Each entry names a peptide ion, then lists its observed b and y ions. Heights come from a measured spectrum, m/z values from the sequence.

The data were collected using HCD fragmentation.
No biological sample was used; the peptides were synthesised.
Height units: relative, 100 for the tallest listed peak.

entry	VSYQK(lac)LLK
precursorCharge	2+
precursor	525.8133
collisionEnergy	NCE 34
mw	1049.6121
peak,m/e,Int.,ion
1,147.113,27.3,y1
2,187.108,26.0,b2
3,260.197,12.4,y2
4,373.281,14.0,y3
5,432.763,6.4,y6(2+)
6,573.397,31.2,y4
7,678.346,2.1,b5
8,701.456,33.1,y5
9,864.519,64.8,y6
10,951.551,100.0,y7
END

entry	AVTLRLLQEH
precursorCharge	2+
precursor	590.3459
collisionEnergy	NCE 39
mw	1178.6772
peak,m/e,Int.,ion
1,156.077,100.0,y1
2,171.113,11.0,b2
3,272.160,7.0,b3
4,285.119,7.0,y2
5,385.245,1.0,b4
6,413.178,2.0,y3
7,526.262,2.0,y4
8,541.346,10.0,b5
9,639.346,1.0,y5
10,654.430,3.0,b6
11,767.514,5.0,b7
12,895.572,6.0,b8
13,1009.579,3.0,y8
14,1024.615,2.0,b9
END

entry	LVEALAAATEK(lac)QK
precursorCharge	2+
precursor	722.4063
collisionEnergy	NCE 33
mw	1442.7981
peak,m/e,Int.,ion
1,147.113,7.5,y1
2,213.160,53.8,b2
3,275.171,10.0,y2
4,342.202,31.6,b3
5,413.239,34.7,b4
6,475.287,29.5,y3
7,526.324,9.0,b5
8,597.361,5.9,b6
9,604.330,14.7,y4
10,668.398,3.0,b7
11,705.378,32.3,y5
12,776.415,45.8,y6
13,847.452,79.5,y7
14,918.489,100.0,y8
15,1031.573,41.3,y9
16,1102.610,24.3,y10
17,1231.653,37.0,y11
END

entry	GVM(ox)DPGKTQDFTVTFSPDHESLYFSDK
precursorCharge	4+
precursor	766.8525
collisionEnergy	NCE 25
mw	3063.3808
peak,m/e,Int.,ion
1,147.113,10.5,y1
2,157.097,15.8,b2
3,304.133,21.1,b3
4,349.172,10.5,y3
5,419.159,15.8,b4
6,496.240,10.5,y4
7,523.235,21.1,b10(2+)
8,596.769,10.5,b11(2+)
9,647.293,21.1,b12(2+)
10,659.304,5.3,y5
11,669.304,21.1,y11(2+)
12,701.329,10.5,b7
13,712.820,36.8,y12(2+)
14,747.351,5.3,b14(2+)
15,786.354,42.1,y13(2+)
16,836.878,100.0,y14(2+)
17,850.399,5.3,y22(3+)
18,859.420,10.5,y7
19,882.750,63.1,y23(3+)
20,886.412,57.9,y15(2+)
21,936.936,47.4,y16(2+)
22,970.104,36.8,y25(3+)
23,970.441,57.9,b18(2+)
24,1010.470,15.8,y17(2+)
25,1045.462,10.5,b10
26,1067.984,10.5,y18(2+)
27,1192.530,5.3,b11
28,1337.601,10.5,y11
END

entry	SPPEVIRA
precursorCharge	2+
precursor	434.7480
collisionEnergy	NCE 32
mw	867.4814
peak,m/e,Int.,ion
1,185.092,15.0,b2
2,342.706,13.0,y6(2+)
3,359.240,2.0,y3
4,391.232,20.0,y7(2+)
5,458.309,10.0,y4
6,587.351,12.0,y5
7,684.404,100.0,y6
END

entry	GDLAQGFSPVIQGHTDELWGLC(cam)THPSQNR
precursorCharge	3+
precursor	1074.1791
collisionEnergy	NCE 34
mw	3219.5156
peak,m/e,Int.,ion
1,173.056,6.2,b2
2,175.119,26.3,y1
3,286.140,64.8,b3
4,289.162,6.9,y2
5,357.177,22.9,b4
6,369.686,2.8,y6(2+)
7,417.220,3.7,y3
8,485.235,5.4,b5
9,500.225,3.0,y8(2+)
10,504.252,3.8,y4
11,542.257,3.9,b6
12,585.278,7.0,y10(2+)
13,601.305,100.0,y5
14,678.317,5.1,y11(2+)
15,689.325,3.4,b7
16,738.364,21.5,y6
17,839.412,14.8,y7
18,907.418,2.4,y15(2+)
19,975.947,5.4,y16(2+)
20,999.443,31.7,y8
21,1004.458,13.5,y17(2+)
22,1068.487,11.2,y18(2+)
23,1112.527,11.2,y9
24,1125.029,11.6,y19(2+)
25,1169.548,40.5,y10
26,1174.564,3.4,y20(2+)
27,1223.090,29.9,y21(2+)
28,1266.606,25.1,y22(2+)
29,1340.140,7.5,y23(2+)
30,1355.627,24.2,y11
31,1368.651,17.7,y24(2+)
32,1468.711,17.2,y12
33,1597.754,12.1,y13
34,1712.781,6.6,y14
35,1813.829,11.2,y15
36,1950.888,3.8,y16
END

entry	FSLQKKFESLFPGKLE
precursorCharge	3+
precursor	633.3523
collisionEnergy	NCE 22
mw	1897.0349
peak,m/e,Int.,ion
1,148.060,16.0,y1
2,235.108,7.0,b2
3,261.145,22.0,y2
4,272.160,11.0,y5(2+)
5,345.695,10.0,y6(2+)
6,348.192,2.0,b3
7,440.258,3.0,b7(2+)
8,446.261,3.0,y4
9,476.250,6.0,b4
10,504.779,15.0,b8(2+)
11,543.314,100.0,y5
12,548.295,7.0,b9(2+)
13,604.837,48.0,b10(2+)
14,647.856,3.0,y11(2+)
15,678.372,88.0,b11(2+)
16,690.382,36.0,y6
17,711.903,6.0,y12(2+)
18,726.898,2.0,b12(2+)
19,732.440,2.0,b6
20,755.409,4.0,b13(2+)
21,775.932,4.0,y13(2+)
22,803.466,4.0,y7
23,819.456,24.0,b14(2+)
24,832.475,6.0,y14(2+)
25,875.998,10.0,b15(2+)
26,879.509,2.0,b7
27,890.498,6.0,y8
28,1008.551,3.0,b8
29,1208.667,4.0,b10
30,1355.736,4.0,b11
END

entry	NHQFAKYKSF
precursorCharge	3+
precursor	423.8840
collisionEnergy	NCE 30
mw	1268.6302
peak,m/e,Int.,ion
1,166.086,82.0,y1
2,252.109,100.0,b2
3,253.118,36.0,y2
4,272.642,5.0,y4(2+)
5,336.689,10.0,y5(2+)
6,372.208,7.0,y6(2+)
7,380.168,55.0,b3
8,381.213,27.0,y3
9,445.742,7.0,y7(2+)
10,509.267,15.0,b8(2+)
11,509.771,30.0,y8(2+)
12,527.236,44.0,b4
13,544.277,55.0,y4
14,552.783,8.0,b9(2+)
15,578.301,18.0,y9(2+)
16,598.273,18.0,b5
17,672.372,32.0,y5
18,726.368,5.0,b6
19,743.409,16.0,y6
20,889.432,3.0,b7
END

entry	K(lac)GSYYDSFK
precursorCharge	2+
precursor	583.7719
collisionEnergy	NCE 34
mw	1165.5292
peak,m/e,Int.,ion
1,147.113,26.4,y1
2,258.145,0.9,b2
3,294.181,46.9,y2
4,345.177,9.1,b3
5,381.213,5.5,y3
6,437.185,3.9,b7(2+)
7,508.240,0.5,b4
8,510.719,0.6,b8(2+)
9,659.304,2.5,y5
10,786.330,2.7,b6
11,822.367,6.9,y6
12,873.362,100.0,b7
13,1020.431,6.9,b8
END